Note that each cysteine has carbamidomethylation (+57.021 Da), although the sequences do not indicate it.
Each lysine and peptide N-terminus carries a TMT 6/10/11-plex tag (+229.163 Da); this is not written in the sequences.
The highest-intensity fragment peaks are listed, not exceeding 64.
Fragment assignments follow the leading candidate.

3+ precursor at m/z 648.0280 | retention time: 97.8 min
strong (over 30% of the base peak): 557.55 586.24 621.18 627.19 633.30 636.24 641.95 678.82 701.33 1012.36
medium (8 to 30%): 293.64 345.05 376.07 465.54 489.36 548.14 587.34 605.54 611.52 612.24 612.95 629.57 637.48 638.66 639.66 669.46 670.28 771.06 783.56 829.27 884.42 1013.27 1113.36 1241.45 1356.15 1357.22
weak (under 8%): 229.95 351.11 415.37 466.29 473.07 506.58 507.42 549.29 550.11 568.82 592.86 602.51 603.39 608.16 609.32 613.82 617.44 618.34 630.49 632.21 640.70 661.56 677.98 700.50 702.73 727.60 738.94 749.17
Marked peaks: 293.64: y3^2+, 351.11: y4^2+, 376.07: y1, 415.37: y5^2+, 465.54: y6^2+, 489.36: y2, 506.58: b6^2+, 548.14: b7-H2O^2+, 557.55: b7^2+, 586.24: y3, 587.34: y3 13C, 608.16: b3, 612.24: b8-H2O^2+, 621.18: b8^2+, 641.95: p-H2O^3+, 678.82: b9^2+, 701.33: y4, 749.17: y10^2+, 771.06: b4, 829.27: y5, 884.42: b5, 1012.36: b6, 1013.27: b6 13C, 1113.36: b7, 1241.45: b8
Matches:
- QSYYLQTQDPIK (confidence 0.99)
Formula: C83[13C]8H142N18[15N]2O26 | Calculated monoisotopic mass: 1941.0613 Da | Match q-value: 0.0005 | Species: Mus musculus | Observed mass: 1941.062 Da | Order not fixed by the main ion series: Q1-S2

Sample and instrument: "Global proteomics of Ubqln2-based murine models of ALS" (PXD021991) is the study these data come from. Organisms in this study: Homo sapiens and Mus musculus. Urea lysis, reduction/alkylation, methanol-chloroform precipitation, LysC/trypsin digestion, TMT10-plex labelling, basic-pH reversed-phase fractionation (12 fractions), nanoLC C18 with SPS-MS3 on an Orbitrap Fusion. The sample: material: hippocampus; tmt channels: Ubqln2 knockout and wild type littermates mixed; method: TMT10-plex SPS-MS3, Orbitrap Fusion; fraction: 7. The digest was prepared with trypsin. Spectra were acquired by CID fragmentation. Fragment m/z values are accurate only to about 0.5.